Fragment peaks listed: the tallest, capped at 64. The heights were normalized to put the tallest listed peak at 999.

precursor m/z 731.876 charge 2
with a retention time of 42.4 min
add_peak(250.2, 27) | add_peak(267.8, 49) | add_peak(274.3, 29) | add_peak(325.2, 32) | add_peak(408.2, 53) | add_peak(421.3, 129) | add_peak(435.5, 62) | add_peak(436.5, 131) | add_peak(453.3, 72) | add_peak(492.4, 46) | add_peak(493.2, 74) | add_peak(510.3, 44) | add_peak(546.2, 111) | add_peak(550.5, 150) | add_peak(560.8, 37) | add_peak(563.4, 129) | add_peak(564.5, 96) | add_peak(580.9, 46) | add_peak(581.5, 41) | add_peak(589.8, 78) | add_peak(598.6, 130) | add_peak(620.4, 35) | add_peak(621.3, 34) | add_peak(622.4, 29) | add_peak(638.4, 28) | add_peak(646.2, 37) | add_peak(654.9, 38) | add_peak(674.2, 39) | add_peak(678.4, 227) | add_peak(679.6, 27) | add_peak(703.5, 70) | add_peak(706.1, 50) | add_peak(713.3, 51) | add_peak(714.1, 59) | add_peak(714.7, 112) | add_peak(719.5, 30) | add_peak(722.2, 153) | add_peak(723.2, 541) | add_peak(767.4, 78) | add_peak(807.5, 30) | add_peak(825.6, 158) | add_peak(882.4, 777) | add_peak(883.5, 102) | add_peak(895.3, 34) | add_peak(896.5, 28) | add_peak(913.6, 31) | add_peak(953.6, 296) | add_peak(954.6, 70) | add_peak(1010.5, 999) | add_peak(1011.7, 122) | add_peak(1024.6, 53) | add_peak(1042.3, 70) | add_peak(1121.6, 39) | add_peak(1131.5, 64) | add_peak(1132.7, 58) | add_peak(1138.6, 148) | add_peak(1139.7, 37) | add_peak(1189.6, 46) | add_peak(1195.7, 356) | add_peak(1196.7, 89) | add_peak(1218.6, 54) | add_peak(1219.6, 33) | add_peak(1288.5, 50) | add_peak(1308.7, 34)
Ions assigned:
  250.2 b_3-H2O
  274.3 y_2
  325.2 b_4
  421.3 y_3
  453.3 b_5
  492.4 b_6-H2O
  493.2 b_6-NH3
  510.3 b_6
  550.5 y_4
  563.4 b_7-H2O
  598.6 y_11²⁺
  620.4 b_8-H2O
  638.4 b_8
  654.9 y_12²⁺
  678.4 y_5
  679.6 y_5 M+1
  703.5 y_13²⁺
  723.2 precursor-H2O²⁺
  807.5 y_6-H2O
  825.6 y_6
  882.4 y_7
  883.5 y_7 M+1
  896.5 b_10-NH3
  913.6 b_10
  953.6 y_8
  954.6 y_8 M+1
  1010.5 y_9
  1011.7 y_9 M+1
  1024.6 b_11-H2O
  1121.6 y_10-NH3
  1138.6 y_10
  1139.7 y_10 M+1
  1189.6 b_12
  1195.7 y_11
  1196.7 y_11 M+1
  1308.7 y_12
Putative IDs:
- GPLGQGAGFQEFVR - very strong
Modified residues: none
Chemical formula: C66H99N19O19
Matched intensity: 75%
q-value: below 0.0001
Precursor neutral mass: 1461.737 Da
Order not shown by the fragments: V13-R14

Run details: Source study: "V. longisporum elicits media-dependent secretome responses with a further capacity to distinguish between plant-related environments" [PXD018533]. This sample is of Verticillium longisporum origin. Conditions of this sample: strain: Vl43; material: culture supernatant (exoproteome); medium: simulated xylem medium; time: 4 days in test medium after 4 days pre-culture. Enzyme: trypsin. Instrument: LTQ Orbitrap Velos (fragmentation by CID). Low-resolution MS/MS; allow 0.5 m/z on fragment masses.